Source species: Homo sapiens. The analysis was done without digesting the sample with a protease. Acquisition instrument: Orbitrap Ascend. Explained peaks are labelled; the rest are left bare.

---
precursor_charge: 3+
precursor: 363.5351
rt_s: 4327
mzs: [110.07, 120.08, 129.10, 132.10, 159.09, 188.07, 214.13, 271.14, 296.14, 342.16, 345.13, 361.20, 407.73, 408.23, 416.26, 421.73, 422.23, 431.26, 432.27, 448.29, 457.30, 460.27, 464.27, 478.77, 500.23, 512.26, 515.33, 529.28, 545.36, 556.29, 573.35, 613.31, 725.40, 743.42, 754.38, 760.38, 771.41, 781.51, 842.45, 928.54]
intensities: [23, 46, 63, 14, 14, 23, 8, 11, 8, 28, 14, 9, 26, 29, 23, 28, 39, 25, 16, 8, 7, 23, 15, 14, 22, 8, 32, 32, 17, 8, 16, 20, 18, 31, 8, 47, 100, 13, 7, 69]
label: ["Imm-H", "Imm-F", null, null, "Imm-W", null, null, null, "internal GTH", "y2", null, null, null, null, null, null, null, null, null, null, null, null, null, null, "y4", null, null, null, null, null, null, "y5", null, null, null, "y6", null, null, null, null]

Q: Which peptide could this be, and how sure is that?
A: LSKFLGTHW, firm, 99%
Likely also present: GRFVLVQRL, 3+, precursor 363.23. Ions: 132.10 [y1]; 214.13 [b2]; 361.20 [b3]; 416.26 [y3]; 460.27 [b4]; 515.33 [y4]; 573.35 [b5]